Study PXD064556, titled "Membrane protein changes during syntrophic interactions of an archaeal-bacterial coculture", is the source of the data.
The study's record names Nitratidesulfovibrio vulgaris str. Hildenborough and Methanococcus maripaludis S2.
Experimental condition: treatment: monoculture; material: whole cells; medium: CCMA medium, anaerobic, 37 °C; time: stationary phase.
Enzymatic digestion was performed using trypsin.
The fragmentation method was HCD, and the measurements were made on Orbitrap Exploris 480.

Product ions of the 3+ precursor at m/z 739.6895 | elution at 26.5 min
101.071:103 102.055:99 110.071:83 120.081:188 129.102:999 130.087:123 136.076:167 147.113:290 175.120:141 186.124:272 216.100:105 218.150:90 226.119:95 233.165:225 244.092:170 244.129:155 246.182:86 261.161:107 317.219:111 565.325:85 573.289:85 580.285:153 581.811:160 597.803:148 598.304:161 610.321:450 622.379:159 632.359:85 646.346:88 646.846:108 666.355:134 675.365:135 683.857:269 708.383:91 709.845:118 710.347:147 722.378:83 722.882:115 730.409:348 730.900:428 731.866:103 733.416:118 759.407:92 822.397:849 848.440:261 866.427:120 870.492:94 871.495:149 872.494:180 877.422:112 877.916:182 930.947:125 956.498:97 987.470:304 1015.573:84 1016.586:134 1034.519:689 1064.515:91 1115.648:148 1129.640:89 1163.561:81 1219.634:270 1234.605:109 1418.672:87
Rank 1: SGVSDQPQGFEETFKGAYNR [0.65]; SGVSNQPQGFEETFKGAYNR via the M+1 peak [0.25]
Peak labels (best match): 101.07 = immonium Q | 102.06 = immonium E | 120.08 = immonium F | 136.08 = immonium Y | 175.12 = y1 | 226.12 = b3-H2O | 244.13 = b3 | 580.29 = y5 | 708.38 = y6 | 709.85 = y12++ | 710.35 = y12++ iso1 | 822.40 = y14++ | 877.42 = y15-H2O++ | 877.92 = y15-NH3++ | 956.50 = y8 | 1418.67 = y12
Probably mixed in: LFGKWDSETVAVK [z=2] - 147.11 = y1 | 246.18 = y2 | 261.16 = b2 | 317.22 = y3 | 632.36 = b5 | 733.42 = y7 | 848.44 = y8 | 1034.52 = y9 | 1064.52 = b9 | 1219.63 = y11